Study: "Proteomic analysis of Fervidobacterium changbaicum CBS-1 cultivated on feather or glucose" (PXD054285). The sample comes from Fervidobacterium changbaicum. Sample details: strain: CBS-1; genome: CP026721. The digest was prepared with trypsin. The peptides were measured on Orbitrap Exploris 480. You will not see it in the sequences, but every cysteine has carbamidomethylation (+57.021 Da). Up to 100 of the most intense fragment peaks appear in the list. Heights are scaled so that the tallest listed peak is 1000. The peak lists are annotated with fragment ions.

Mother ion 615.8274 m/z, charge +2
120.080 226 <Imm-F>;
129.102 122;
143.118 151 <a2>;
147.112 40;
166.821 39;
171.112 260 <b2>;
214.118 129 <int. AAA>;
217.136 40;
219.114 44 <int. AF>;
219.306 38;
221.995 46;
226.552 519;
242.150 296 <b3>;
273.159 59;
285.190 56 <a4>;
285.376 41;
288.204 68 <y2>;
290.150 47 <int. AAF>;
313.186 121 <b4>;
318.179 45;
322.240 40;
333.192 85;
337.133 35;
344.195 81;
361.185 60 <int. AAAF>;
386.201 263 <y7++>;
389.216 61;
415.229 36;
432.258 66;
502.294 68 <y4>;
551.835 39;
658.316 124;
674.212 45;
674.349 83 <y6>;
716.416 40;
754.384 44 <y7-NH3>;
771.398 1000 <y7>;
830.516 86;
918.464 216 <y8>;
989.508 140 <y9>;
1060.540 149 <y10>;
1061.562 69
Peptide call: VAAAFPGDVDRL
Conf.: 99%
Competing matches: none
Elemental formula: C55H87N15O17
Monoisotopic mass: 1229.6404 Da
Explained intensity: 66%
Backbone bonds with an ion: 7 of 11
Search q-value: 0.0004
Protein: Glycogen phosphorylase, muscle form (PYGM, P00489)
Residues: 415-426
Species: Oryctolagus cuniculus
Cleavage: one end was not made by the enzyme